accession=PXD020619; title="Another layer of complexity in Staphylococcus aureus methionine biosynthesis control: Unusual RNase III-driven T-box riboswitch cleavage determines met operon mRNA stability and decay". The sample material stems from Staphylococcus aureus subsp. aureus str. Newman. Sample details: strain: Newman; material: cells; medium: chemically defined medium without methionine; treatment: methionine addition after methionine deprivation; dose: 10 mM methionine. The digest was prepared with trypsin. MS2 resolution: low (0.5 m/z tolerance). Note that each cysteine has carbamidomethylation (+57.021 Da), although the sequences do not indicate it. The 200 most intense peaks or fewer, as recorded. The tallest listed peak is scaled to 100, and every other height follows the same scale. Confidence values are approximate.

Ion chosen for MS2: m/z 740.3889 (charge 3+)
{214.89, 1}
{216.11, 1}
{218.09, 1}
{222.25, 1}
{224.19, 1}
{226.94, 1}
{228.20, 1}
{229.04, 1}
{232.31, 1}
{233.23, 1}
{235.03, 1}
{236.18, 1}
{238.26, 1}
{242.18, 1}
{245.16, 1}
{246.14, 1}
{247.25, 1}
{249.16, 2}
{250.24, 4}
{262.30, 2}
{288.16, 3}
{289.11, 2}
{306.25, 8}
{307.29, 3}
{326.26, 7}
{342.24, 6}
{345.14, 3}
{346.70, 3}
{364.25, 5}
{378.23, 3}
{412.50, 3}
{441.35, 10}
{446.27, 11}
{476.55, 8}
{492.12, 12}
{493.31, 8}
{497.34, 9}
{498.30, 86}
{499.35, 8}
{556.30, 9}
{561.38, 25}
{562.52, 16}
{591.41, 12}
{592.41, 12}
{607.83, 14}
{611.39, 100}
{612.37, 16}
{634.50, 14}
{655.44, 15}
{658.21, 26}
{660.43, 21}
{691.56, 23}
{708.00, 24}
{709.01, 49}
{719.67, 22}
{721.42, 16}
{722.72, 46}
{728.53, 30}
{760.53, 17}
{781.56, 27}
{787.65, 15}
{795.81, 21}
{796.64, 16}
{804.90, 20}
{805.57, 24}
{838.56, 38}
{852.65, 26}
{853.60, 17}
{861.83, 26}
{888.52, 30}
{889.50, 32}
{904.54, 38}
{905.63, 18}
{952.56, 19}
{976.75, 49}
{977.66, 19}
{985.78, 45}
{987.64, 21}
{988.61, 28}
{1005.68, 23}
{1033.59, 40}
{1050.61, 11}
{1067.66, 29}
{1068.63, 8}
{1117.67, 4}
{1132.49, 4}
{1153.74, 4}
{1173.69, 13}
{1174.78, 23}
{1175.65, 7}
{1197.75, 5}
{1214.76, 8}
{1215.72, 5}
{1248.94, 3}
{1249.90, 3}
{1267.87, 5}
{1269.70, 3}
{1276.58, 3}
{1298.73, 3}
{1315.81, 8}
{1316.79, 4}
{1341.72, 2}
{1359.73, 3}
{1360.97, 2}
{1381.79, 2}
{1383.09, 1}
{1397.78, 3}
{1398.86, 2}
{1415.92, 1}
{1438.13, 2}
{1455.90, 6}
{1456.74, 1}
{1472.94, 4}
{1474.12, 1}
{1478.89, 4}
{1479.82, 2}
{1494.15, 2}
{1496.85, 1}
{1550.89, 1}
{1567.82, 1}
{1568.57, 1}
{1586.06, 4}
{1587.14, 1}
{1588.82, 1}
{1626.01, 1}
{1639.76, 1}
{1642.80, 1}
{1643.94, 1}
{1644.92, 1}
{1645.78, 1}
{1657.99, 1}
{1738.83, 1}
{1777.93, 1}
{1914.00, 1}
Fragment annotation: y(6) (611.39), y(5) (498.30), y(19)²⁺ (985.78), y(9) (838.56), b(8) (904.54), y(11) (1067.66), b(9)-NH3 (988.61), y(8) (781.56), b(16)²⁺ (861.83), b(16)-H2O²⁺ (852.65), b(7) (805.57), y(14)²⁺ (708.00), b(9) (1005.68), b(12)²⁺ (691.56), b(9)-H2O (987.64), b(15)²⁺ (804.90), y(10) (952.56), b(8) M+1 (905.63), y(6) M+1 (612.37), b(11)²⁺ (634.50), y(12)²⁺ (607.83), b(5) (591.41), y(11)-NH3 (1050.61), y(4) (441.35), y(5) M+1 (499.35), y(13) (1315.81), y(11) M+1 (1068.63), y(12) (1214.76), y(6)²⁺ (306.25), y(3) (326.26), y(12)-NH3 (1197.75), b(11) (1267.87), y(12) M+1 (1215.72), y(13) M+1 (1316.79), b(2) (250.24), b(14)-NH3 (1478.89), y(13)-NH3 (1298.73), b(6)²⁺ (346.70), y(14)-NH3 (1397.78), b(12) (1381.79), b(14)-NH3 M+1 (1479.82), y(14)-NH3 M+1 (1398.86)
Best candidate: LK(+8)PEDTIVTFDNGGIIGDGNK(+8)
Confidence in the match: very strong, 99%
Mods: a heavy SILAC label on K2 and a heavy SILAC label on K21
Mass error: -0.2 ppm
Cleavages seen: 14 of 20
Organism: Staphylococcus aureus
Neutral mass: 2218.145 Da
Order taken from the database: L1-K2, P3-D5, G14-I15, G19-K21